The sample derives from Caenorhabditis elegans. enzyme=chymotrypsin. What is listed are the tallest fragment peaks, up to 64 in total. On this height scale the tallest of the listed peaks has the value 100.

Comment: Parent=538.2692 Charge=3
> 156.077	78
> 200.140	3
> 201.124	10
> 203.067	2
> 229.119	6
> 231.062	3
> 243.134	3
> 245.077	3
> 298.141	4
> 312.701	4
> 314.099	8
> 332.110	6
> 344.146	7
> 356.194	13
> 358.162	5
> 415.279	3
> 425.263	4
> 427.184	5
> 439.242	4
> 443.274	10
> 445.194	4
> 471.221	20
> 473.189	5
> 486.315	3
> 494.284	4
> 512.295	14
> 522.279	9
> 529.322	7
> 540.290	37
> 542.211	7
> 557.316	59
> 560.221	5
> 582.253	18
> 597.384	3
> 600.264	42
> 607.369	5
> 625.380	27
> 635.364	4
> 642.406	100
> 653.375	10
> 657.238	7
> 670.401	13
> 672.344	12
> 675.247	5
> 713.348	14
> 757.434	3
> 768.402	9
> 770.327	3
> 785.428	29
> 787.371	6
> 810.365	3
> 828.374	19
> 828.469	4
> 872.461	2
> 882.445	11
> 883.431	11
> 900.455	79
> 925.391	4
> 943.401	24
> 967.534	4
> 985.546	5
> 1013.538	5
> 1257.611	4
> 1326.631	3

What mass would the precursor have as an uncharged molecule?
1611.786 Da, i.e. (m/z − 1.00728) × 3.

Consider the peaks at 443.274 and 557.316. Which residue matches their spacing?
The observed gap, 114.042, agrees with the residue mass of asparagine (N), 114.043.

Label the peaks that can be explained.
156.077: y1, 356.194: y3, 471.221: y4, 600.264: y5, 713.348: y6, 828.374: y7, 943.401: y8, 443.274: b4, 557.316: b5, 670.401: b6, 785.428: b7, 900.455: b8, 1013.538: b9, 1257.611: b11, 582.253: y5-H2O, 810.365: y7-H2O, 925.391: y8-H2O, 425.263: b4-H2O, 540.290: b5-NH3, 653.375: b6-NH3, 768.402: b7-NH3, 882.445: b8-H2O, 883.431: b8-NH3, 1326.631: b12-H2O, 415.279: a4, 529.322: a5, 642.406: a6, 757.434: a7, 872.461: a8, 985.546: a9, 201.124: SI internal, 203.067: DS internal, 229.119: ID internal, 231.062: DD internal, 243.134: IE internal, 245.077: ED internal, 314.099: EDS-H2O internal, 332.110: EDS internal, 344.146: IDD internal, 358.162: DIE internal, 445.194: IEDS internal, 473.189: DDIE internal

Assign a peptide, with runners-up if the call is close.
RKGTNIDDIEDSIH (0.99)

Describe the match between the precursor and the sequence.
Taking 538.2690 as the calculated m/z, the error equals +0.3 ppm.

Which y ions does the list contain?
y1, y3, y4, y5, y6, y7 and y8.

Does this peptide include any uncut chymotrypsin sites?
No site was missed.

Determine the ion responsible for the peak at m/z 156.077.
What appears at m/z 156.077 is y1, namely the last residue (H), charge 1+.